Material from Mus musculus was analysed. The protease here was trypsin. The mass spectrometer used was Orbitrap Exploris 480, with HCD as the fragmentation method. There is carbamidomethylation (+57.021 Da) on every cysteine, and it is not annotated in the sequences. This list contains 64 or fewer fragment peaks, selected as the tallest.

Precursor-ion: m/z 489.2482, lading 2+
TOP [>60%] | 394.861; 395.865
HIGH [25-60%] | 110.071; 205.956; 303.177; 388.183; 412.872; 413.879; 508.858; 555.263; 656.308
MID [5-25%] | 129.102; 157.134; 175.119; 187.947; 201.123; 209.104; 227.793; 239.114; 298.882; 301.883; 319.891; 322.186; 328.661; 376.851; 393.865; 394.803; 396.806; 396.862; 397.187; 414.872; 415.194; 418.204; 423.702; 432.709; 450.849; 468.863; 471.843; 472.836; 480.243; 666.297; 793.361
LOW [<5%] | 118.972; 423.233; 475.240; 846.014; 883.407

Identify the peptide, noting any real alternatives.
LAHTHDGAR
Conf.: 0.99

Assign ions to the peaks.
175.12: y1; 303.18: y3; 418.20: y4; 555.26: y5; 656.31: y6; 328.66: y6^2+; 793.36: y7; 397.19: y7^2+; 432.71: y8^2+; 322.19: b3; 423.23: b4; 388.18: y7-H2O^2+; 423.70: y8-H2O^2+; 157.13: a2; 480.24: precursor-H2O^2+; 209.10: int AH; 239.11: int HT; 110.07: imm H

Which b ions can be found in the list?
b3 and b4.